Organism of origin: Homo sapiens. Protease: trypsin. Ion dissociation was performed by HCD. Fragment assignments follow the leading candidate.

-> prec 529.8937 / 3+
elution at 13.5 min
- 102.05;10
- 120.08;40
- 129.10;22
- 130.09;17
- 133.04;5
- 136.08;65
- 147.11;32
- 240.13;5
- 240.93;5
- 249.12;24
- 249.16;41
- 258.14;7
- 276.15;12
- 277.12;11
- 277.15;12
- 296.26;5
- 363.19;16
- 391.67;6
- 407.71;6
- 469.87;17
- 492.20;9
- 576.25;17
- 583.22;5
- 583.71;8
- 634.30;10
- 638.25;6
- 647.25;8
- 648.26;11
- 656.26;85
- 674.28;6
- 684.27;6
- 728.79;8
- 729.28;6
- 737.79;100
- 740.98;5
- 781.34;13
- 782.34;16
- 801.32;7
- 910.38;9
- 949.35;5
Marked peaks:
- 147.11: y1 +K
- 276.15: y2 +E
- 363.19: y3 +S
- 638.25: y5 +C[+57.0215]D
- 801.32: y6 +Y
- 576.25: y9++ +GRH
- 656.26: y10++ +C[+57.0215]
- 737.79: y11++ +Y
- 492.20: y11+++
- 277.15: b2 +LY
- 129.10: y1-H2O
- 130.09: y1-NH3
- 258.14: y2-H2O
- 647.25: y10-H2O++
- 728.79: y11-H2O++
- 729.28: y11-NH3++
- 648.26: b10-NH3++
- 249.16: a2
- 102.05: Imm-E
- 133.04: Imm-C(cam)
- 136.08: Imm-Y
Candidate: LYC[+57.0215]GRHYC[+57.0215]DSEK
Assignment confidence: confident
PTMs: carbamidomethylation on C3 and carbamidomethylation on C8
Formula: C66H98N20O22S2
Mass error: -0.8 ppm
Matched intensity: 71%
Cleavages seen: 8 of 11
Protein match: Testin (TES, Q9UGI8)
Position in protein: 287-298
Organism: Homo sapiens
Observed mass: 1586.659 Da
Stretches of unproven order: G4-H6, C8-D9